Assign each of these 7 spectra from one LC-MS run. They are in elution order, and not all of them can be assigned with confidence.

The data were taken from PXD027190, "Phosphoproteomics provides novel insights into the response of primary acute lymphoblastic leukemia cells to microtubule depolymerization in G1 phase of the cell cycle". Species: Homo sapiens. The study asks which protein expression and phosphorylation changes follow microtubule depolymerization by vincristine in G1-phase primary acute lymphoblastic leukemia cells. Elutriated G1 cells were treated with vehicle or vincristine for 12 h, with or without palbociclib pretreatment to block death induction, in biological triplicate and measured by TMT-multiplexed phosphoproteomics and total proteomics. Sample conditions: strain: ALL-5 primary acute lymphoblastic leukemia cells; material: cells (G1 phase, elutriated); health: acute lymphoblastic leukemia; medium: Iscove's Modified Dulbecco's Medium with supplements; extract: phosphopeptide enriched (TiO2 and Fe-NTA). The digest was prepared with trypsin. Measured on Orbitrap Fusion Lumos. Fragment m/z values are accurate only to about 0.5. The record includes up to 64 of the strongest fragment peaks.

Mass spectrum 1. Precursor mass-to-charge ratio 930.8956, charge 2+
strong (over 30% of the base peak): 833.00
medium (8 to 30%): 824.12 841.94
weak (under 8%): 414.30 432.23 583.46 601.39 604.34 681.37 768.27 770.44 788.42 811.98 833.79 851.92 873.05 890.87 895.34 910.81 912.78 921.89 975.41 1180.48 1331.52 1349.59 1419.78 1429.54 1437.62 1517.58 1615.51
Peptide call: (tmt)-AGS(ph)RPQS(ph)PSGDADAR 0.80; or (tmt)-AGS(ph)RPQSPS(ph)GDADAR 0.05
Positional isomers that this scan does not fully resolve.
Peak annotations for the leading candidate: y4 at 432.23, b4-H3PO4 at 583.46, y6 at 604.34, b4 at 681.37, y8 at 788.42, b7-H3PO4 at 975.41, b11-H3PO4 at 1331.52, b11 at 1429.54, b13-H3PO4 at 1517.58, b13 at 1615.51

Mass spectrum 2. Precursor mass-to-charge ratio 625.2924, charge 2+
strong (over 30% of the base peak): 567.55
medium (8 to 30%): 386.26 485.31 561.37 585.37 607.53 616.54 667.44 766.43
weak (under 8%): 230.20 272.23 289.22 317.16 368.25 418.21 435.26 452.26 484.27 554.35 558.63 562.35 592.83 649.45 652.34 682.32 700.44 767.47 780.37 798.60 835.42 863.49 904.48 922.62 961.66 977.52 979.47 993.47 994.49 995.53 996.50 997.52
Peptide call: (tmt)-SS(ph)VSQYNR 0.98
Elemental formula: C46[13C]4H82N14[15N]O20P | Precursor mass error: -0.0 ppm | Residues whose order the peaks leave open: S4-Q5, Y6-R8
Peak annotations: b1 at 317.16, b2-H3PO4 at 386.26, y3 at 452.26, b2 at 484.27, b3-H3PO4 at 485.31, prec-H2O^2+ at 616.54, b4-H2O at 652.34, y5 at 667.44, b5-H3PO4 at 700.44, y6 at 766.43, y6 M+1 at 767.47, b5-H2O at 780.37, y7-H3PO4 at 835.42, b6-H3PO4 at 863.49, b7-H3PO4 at 977.52

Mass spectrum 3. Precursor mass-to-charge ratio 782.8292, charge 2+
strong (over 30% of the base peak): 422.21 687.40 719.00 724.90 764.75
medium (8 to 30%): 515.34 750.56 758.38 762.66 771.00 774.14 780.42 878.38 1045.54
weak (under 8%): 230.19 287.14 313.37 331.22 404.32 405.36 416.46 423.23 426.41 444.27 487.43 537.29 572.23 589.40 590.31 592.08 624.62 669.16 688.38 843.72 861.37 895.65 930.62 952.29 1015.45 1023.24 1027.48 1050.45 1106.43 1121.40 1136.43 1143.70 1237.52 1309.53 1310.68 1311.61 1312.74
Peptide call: (tmt)-TLAGDSSS(ph)DC(cam)SR 0.45; or (tmt)-TLAGDSS(ph)SDC(cam)SR 0.45; or (tmt)-TLAGDS(ph)SSDC(cam)SR 0.05
Positional isomers that this scan does not fully resolve.
Peak annotations for the leading candidate: b1 at 331.22, a2 at 416.46, y3 at 422.21, y3 M+1 at 423.23, b2 at 444.27, b3 at 515.34, y4 at 537.29, b4 at 572.23, b5 at 687.40, b5 M+1 at 688.38, y7-H3PO4 at 780.42, y7 at 878.38, b8-H3PO4 at 930.62, y9-H3PO4 at 952.29, y10-H3PO4 at 1023.24, b9-H3PO4 at 1045.54, y9 at 1050.45, y11-H3PO4 at 1136.43

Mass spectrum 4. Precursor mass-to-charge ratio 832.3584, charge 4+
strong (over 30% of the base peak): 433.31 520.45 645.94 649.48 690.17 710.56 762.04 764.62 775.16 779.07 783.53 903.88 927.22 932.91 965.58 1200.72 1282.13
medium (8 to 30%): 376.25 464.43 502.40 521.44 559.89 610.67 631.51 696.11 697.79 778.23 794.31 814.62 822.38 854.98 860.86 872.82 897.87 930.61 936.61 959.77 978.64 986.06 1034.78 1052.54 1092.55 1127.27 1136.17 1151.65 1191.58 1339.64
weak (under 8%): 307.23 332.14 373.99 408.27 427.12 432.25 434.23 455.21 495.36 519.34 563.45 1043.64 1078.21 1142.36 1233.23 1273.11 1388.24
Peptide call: (tmt)-K(tmt)ETWDTAEEDS(ph)GT(ph)DSEYDESGK(tmt) 0.70; or (tmt)-K(tmt)ETWDTAEEDS(ph)GTDS(ph)EYDESGK(tmt) 0.15
Positional isomers that this scan does not fully resolve.
Peak annotations for the leading candidate: y1 at 376.25, y2 at 433.31, y2 M+1 at 434.23, y6^2+ at 464.43, b4^2+ or y3-H2O at 502.40, y3 at 520.45, y3 M+1 at 521.44, b5^2+ at 559.89, b6^2+ at 610.67, y4-H2O at 631.51, b7^2+ at 645.94, y4 at 649.48, b8^2+ at 710.56, y5 at 764.62, b9^2+ at 775.16, y12-H3PO4^2+ at 783.53, b13-H3PO4^2+ at 986.06, b14-H3PO4^2+ at 1043.64, b14^2+ at 1092.55, b15-H2O^2+ at 1127.27, b15^2+ at 1136.17, b16-H3PO4^2+ at 1151.65, b16^2+ at 1200.72, b17-H3PO4^2+ at 1233.23, b17-H2O^2+ at 1273.11, b17^2+ at 1282.13, b18^2+ at 1339.64

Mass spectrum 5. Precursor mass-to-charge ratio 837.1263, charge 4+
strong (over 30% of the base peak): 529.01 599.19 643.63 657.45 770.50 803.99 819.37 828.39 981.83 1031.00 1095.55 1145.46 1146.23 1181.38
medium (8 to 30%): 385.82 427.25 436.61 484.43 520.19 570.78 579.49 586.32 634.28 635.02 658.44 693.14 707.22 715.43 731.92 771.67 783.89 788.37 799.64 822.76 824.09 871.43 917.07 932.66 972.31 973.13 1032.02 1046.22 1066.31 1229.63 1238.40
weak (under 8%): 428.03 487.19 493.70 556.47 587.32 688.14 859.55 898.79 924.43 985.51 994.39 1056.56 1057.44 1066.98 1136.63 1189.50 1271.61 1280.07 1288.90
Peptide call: (tmt)-AEGVALTNATGAVESTSQAGDRGSVS(ph)S(ph)YDR 0.25; or (tmt)-AEGVALTNATGAVESTSQAGDRGS(ph)VSS(ph)YDR 0.20; or (tmt)-AEGVALTNATGAVESTSQAGDRGS(ph)VS(ph)SYDR 0.15; or (tmt)-AEGVALTNATGAVESTSQAGDRGSVS(ph)SY(ph)DR 0.10
Positional isomers that this scan does not fully resolve.
Peak annotations for the leading candidate: b9^2+ at 529.01, b4 at 586.32, b4 M+1 at 587.32, b12^2+ at 643.63, b5 at 657.45, b5 M+1 at 658.44, b13^2+ at 693.14, y12^2+ at 715.43, b6 at 770.50, b6 M+1 at 771.67, y6-H3PO4 at 788.37, y14^2+ at 822.76, y24^3+ at 859.55, b7 at 871.43, y16^2+ at 917.07, y17^2+ at 981.83, y18^2+ at 1031.00, y20-H3PO4^2+ at 1046.22, b9 at 1056.56, b9 M+1 at 1057.44, y19^2+ at 1066.31, y21-H2O^2+ at 1136.63, y21^2+ at 1145.46, y22^2+ at 1181.38, y23^2+ at 1238.40, y24^2+ at 1288.90

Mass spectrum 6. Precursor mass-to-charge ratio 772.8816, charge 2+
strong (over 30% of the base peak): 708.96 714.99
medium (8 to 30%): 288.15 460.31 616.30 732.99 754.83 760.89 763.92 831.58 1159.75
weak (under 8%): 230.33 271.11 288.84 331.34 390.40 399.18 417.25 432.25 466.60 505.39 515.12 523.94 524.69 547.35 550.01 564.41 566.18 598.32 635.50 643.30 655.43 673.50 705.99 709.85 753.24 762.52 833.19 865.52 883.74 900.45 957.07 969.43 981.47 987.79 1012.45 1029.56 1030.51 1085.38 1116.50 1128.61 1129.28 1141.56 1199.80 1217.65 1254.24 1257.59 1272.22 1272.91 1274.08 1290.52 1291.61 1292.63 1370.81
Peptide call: (tmt)-TESS(ph)GPLFELR 0.95; or (tmt)-TES(ph)SGPLFELR 0.05
Positional isomers that this scan does not fully resolve.
Elemental formula: C62[13C]4H107N15[15N]O24P | Precursor mass error: +0.0 ppm | Residues whose order the peaks leave open: S3-S4, G5-L7, L10-R11
Peak annotations for the leading candidate: y2 at 288.15, b1 at 331.34, y3 at 417.25, b2 at 460.31, y4 at 564.41, b4-H3PO4 at 616.30, b5-H3PO4 at 673.50, b5-H2O at 753.24, prec-H2O^2+ at 763.92, y7 at 831.58, y8-H3PO4 at 900.45, b8-H3PO4 at 1030.51, y10-H3PO4 at 1116.50, b8 at 1128.61, b9-H3PO4 at 1159.75, b9 at 1257.59

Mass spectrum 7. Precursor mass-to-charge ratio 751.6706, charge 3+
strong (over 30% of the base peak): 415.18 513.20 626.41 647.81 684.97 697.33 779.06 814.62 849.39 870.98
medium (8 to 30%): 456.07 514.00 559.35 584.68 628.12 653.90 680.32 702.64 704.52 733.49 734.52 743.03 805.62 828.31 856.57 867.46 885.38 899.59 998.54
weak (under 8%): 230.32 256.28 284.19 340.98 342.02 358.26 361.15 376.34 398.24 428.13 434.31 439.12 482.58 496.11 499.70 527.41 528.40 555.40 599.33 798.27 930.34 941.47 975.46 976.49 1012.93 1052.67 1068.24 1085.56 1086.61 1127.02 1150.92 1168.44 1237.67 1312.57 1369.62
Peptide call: (tmt)-SS(ph)LNSSPWSGLMALGNS(ph)R 0.45; or (tmt)-S(ph)SLNSSPWSGLMALGNS(ph)R 0.35; or (tmt)-SSLNS(ph)SPWSGLMALGNS(ph)R 0.10; or (tmt)-SSLNSS(ph)PWSGLMALGNS(ph)R 0.05
Positional isomers that this scan does not fully resolve.
Peak annotations for the leading candidate: y3-H3PO4 at 358.26, y4-H3PO4 at 415.18, y3-NH3 at 439.12, y3 at 456.07, y4-NH3 at 496.11, y9^2+ at 499.70, y4 at 513.20, y4 M+1 at 514.00, y5-H3PO4 at 528.40, y6-H3PO4 at 599.33, y5 at 626.41, b9^2+ or y11-NH3^2+ at 628.12, b10-H2O^2+ at 647.81, y6-NH3 at 680.32, y12^2+ at 684.97, y6 at 697.33, b11-H2O^2+ at 704.52, b12^2+ at 779.06, b5 at 798.27, b13-H2O^2+ at 805.62, b13^2+ at 814.62, y7 at 828.31, b6-H2O at 867.46, b14^2+ at 870.98, b6 or y16^2+ at 885.38, b15^2+ at 899.59, y8 at 941.47, y9 at 998.54, y10 at 1085.56, y10 M+1 at 1086.61, b8 at 1168.44, b10 at 1312.57